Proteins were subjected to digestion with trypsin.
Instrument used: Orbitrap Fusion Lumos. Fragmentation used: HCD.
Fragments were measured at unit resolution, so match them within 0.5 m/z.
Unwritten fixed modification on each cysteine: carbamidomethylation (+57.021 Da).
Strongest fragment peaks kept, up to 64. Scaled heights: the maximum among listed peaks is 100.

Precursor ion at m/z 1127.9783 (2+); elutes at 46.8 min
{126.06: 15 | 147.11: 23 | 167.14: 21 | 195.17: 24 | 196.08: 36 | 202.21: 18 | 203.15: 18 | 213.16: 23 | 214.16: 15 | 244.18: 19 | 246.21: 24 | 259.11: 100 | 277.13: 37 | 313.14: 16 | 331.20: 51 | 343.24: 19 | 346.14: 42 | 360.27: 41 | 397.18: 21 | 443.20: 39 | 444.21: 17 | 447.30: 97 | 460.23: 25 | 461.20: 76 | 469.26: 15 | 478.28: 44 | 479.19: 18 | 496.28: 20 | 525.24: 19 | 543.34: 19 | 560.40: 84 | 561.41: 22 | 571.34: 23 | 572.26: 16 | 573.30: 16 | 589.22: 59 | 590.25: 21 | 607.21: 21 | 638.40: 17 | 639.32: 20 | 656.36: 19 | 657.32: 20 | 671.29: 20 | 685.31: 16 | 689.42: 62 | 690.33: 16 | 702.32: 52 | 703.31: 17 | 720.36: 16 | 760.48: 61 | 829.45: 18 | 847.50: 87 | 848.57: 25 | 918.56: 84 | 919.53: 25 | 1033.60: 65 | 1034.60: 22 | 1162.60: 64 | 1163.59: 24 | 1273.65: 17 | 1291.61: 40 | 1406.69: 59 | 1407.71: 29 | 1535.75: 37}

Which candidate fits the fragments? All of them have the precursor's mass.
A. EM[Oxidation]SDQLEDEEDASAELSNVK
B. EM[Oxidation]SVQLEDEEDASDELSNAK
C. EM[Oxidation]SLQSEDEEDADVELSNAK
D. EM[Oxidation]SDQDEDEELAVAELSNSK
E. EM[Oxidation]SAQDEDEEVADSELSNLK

Choice A (EM[Oxidation]SDQLEDEEDASAELSNVK).

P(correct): 0.99
What each peak is: 147.11 = y1, 246.21 = y2, 259.11 = b2-H2O, 277.13 = b2, 343.24 = y3-NH3, 346.14 = b3-H2O, 360.27 = y3, 447.30 = y4, 461.20 = b4-H2O, 479.19 = b4, 543.34 = y5-NH3, 560.40 = y5, 561.41 = y5 M+1, 589.22 = b5-H2O, 607.21 = b5, 689.42 = y6, 690.33 = y6 M+1, 702.32 = b6-H2O, 720.36 = b6, 760.48 = y7, 829.45 = y8-H2O, 847.50 = y8, 848.57 = y8 M+1, 918.56 = y9, 919.53 = y9 M+1, 1033.60 = y10, 1034.60 = y10 M+1, 1162.60 = y11, 1163.59 = y11 M+1, 1273.65 = y12-H2O, 1291.61 = y12, 1406.69 = y13, 1407.71 = y13 M+1, 1535.75 = y14